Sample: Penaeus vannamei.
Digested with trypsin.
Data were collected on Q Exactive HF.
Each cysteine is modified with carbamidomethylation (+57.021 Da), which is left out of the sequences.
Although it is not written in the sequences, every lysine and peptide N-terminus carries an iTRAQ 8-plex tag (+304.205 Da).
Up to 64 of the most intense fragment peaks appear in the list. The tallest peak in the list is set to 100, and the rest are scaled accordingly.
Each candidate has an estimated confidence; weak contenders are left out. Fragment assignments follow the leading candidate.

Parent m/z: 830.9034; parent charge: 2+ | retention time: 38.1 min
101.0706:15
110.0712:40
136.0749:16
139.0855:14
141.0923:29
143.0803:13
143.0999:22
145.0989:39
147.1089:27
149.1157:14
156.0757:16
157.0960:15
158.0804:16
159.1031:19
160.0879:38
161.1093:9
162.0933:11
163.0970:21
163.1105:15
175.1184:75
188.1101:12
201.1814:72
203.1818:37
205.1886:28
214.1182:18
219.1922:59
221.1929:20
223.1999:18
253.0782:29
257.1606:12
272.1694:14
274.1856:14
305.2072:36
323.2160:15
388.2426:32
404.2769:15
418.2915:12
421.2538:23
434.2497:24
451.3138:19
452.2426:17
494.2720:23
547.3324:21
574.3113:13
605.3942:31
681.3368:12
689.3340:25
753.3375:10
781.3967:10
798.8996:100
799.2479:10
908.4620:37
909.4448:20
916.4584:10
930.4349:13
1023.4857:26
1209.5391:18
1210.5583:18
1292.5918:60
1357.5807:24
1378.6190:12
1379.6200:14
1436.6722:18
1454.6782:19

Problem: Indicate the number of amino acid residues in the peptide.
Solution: It has 11 residues.

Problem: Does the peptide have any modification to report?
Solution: Yes, it carries oxidation on M1.

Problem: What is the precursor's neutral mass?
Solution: M = (m/z − 1.00728) × 2 = 1659.792 Da.

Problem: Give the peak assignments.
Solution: 175.1184 = y1 +R; 274.1856 = y2 +V; 421.2538 = y3 +F; 681.3368 = y5 +ME; 908.4620 = y7 +VQ; 1023.4857 = y8 +D; 1209.5391 = y10 +AD; 452.2426 = b1 +M[Oxidation]; 753.3375 = b4 +ADD; 257.1606 = y2-NH3; 574.3113 = b3-CH4SO; 689.3340 = b4-CH4SO; 916.4584 = b6-CH4SO; 798.8996 = p-CH4SO^2+; 101.0706 = Imm-Q

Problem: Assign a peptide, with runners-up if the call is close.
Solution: M[Oxidation]ADDVQMEFVR (prob. 99%)